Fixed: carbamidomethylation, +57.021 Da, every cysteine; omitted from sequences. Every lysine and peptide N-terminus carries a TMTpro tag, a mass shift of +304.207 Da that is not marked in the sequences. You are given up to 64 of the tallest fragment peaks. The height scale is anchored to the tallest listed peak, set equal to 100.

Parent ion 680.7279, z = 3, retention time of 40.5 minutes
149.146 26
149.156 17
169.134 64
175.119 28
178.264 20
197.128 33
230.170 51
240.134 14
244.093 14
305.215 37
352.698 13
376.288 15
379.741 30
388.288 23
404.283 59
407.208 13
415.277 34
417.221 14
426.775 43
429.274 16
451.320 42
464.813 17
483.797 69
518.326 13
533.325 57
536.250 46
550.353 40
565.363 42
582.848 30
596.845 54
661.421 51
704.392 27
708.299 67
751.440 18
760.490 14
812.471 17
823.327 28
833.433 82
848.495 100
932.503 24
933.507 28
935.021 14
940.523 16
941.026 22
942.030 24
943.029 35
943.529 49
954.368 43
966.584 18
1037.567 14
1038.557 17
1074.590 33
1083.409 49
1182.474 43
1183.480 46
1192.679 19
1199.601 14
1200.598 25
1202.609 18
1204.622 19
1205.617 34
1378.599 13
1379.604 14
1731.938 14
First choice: KN(deam)NPEPWNK [very likely]; alternatively KNN(deam)PEPWNK [long shot]
These differ only in where the modification sits.
Modified residues: deamidation on N2 | Mass error: -0.1 ppm | Intensity explained: 23% | From protein: Cytochrome c oxidase subunit NDUFA4 (Ndufa4, Q62425) | Position in protein: 48-56 | Species: Mus musculus
Peak annotations for the leading candidate:
149.146 26 unassigned
149.156 17 unassigned
169.134 64 unassigned
175.119 28 unassigned
178.264 20 unassigned
197.128 33 unassigned
230.170 51 unassigned
240.134 14 unassigned
244.093 14 unassigned
305.215 37 whole tag
352.698 13 unassigned
376.288 15 unassigned
379.741 30 unassigned
388.288 23 unassigned
404.283 59 unassigned
407.208 13 unassigned
415.277 34 unassigned
417.221 14 unassigned
426.775 43 b2 2+
429.274 16 unassigned
451.320 42 y1
464.813 17 unassigned
483.797 69 b3 2+
518.326 13 unassigned
533.325 57 unassigned
536.250 46 unassigned
550.353 40 unassigned
565.363 42 y2
582.848 30 unassigned
596.845 54 b5 2+
661.421 51 unassigned
704.392 27 unassigned
708.299 67 unassigned
751.440 18 y3
760.490 14 unassigned
812.471 17 unassigned
823.327 28 unassigned
833.433 82 unassigned
848.495 100 y4
932.503 24 unassigned
933.507 28 unassigned
935.021 14 unassigned
940.523 16 unassigned
941.026 22 unassigned
942.030 24 unassigned
943.029 35 unassigned
943.529 49 unassigned
954.368 43 unassigned
966.584 18 b3
1037.567 14 unassigned
1038.557 17 unassigned
1074.590 33 y6
1083.409 49 unassigned
1182.474 43 unassigned
1183.480 46 unassigned
1192.679 19 b5
1199.601 14 unassigned
1200.598 25 unassigned
1202.609 18 unassigned
1204.622 19 unassigned
1205.617 34 unassigned
1378.599 13 unassigned
1379.604 14 unassigned
1731.938 14 unassigned

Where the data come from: The sample comes from Mus musculus. Conditions of this sample: material: heart. The proteins were cleaved with trypsin. Spectra were acquired by HCD fragmentation; the instrument was Orbitrap Fusion Lumos.